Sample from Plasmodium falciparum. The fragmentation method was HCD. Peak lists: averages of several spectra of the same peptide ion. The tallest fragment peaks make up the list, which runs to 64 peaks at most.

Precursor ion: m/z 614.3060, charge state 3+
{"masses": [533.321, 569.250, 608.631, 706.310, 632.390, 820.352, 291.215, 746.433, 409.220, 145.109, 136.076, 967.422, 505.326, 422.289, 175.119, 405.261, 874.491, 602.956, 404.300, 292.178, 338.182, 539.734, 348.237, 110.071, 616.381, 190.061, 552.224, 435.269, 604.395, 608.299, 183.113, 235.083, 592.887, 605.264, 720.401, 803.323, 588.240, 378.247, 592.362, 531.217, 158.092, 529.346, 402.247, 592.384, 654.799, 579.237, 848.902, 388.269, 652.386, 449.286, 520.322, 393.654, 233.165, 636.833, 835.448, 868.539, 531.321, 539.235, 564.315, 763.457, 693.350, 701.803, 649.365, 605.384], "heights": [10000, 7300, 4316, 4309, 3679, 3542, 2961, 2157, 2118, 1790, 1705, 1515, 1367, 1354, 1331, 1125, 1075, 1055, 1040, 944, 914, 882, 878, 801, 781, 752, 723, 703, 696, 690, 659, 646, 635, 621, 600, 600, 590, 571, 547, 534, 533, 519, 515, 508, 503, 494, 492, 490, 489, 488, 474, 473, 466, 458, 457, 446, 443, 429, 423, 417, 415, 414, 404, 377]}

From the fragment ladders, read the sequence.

Given a precursor m/z of 614.3060 and a charge of 3+, the neutral mass equals 1839.896 Da.

y ions in order from the C-terminus, measured from water plus a proton (19.018):
y1 175.119: +156.101 = R
y2 338.182: +163.063 = Y
y3 409.220: +71.038 = A
y 569.250: +160.030 = a gap that fits C + G (order open)
y 706.310: +137.060 = H
y 820.352: +114.042 = N
y 967.422: +147.070 = F
Last y ion to whole peptide (MH+): 873.48 = a stretch of undetermined residues

Here is the b series, read from the N-terminus and starting from a proton (1.007):
b1 292.178: +291.171 = F with the terminal +144.10
b2 405.261: +113.083 = L/I
b3 533.321: +128.060 = Q
b4 632.390: +99.069 = V
b5 746.433: +114.043 = N
b6 874.491: +128.058 = Q

Sequence with mass gaps: (+144.10)-FLQVNQFNH[gap 160.030]AYR. L is written for L/I.

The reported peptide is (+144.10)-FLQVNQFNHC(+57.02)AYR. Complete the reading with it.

Gap 160.030 -> C(+57.02) (160.031)
Calculated mass 1839.896 Da; observed 1839.896 Da.

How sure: high, 99%
Interpreted peaks: 175.119 = y1 +R, 338.182 = y2 +Y, 409.220 = y3 +A, 569.250 = y4 +C(+57.02), 706.310 = y5 +H, 820.352 = y6 +N, 967.422 = y7 +F, 605.264 = y9++ +NQ, 654.799 = y10++ +V, 292.178 = b1 +(+144.10)-F, 405.261 = b2 +L, 533.321 = b3 +Q, 632.390 = b4 +V, 746.433 = b5 +N, 874.491 = b6 +Q, 636.833 = b9++ +FNH, 158.092 = y1-NH3, 552.224 = y4-NH3, 803.323 = y6-NH3, 539.734 = y8-NH3++, 505.326 = a3, 604.395 = a4, 608.299 = prec-H2O+++, 608.631 = prec-NH3+++, 110.071 = Imm-H, 136.076 = Imm-Y, 145.109 = tag ion